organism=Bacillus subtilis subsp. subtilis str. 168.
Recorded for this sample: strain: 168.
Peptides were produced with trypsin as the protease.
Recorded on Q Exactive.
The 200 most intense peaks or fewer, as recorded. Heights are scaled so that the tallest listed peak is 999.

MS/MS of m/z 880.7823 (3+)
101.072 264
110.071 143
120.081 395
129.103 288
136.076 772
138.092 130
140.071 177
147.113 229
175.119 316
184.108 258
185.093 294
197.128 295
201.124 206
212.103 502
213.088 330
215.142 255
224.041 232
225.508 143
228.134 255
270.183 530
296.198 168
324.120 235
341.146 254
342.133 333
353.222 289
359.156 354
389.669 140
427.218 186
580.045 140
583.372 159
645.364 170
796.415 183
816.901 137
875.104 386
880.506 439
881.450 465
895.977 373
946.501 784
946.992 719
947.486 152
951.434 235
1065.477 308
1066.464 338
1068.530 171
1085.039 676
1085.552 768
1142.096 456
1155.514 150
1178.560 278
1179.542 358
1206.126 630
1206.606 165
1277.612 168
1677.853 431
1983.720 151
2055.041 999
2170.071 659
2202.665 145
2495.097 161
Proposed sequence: QTEINYTLSAEDRIENQFTVLR
Match confidence: 0.90
PTMs: none | Calculated mass: 2639.3191 Da | Share of listed intensity explained: 43% | Cleavages seen: 8 of 21 | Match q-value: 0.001 | Source protein: Tyrosine--tRNA ligase (tyrS, A0A0C3K4D3) | Protein positions: 389-410 | Species: Bacillus subtilis | Residues the ladder does not order: Q1-T2, S9-L21
What each peak is: {"101.07": "a1", "120.08": "imm F", "136.08": "imm Y", "175.12": "y1", "201.12": "LS internal", "212.10": "b2-18", "213.09": "b2-17", "228.13": "IN internal", "341.15": "b3-18", "342.13": "b3-17", "359.16": "b3", "875.10": "prec-17(3+)", "895.98": "y15(2+)", "946.50": "y16(2+)", "1085.04": "y18(2+)", "1206.13": "y20(2+)", "1677.85": "y14", "2055.04": "y17"}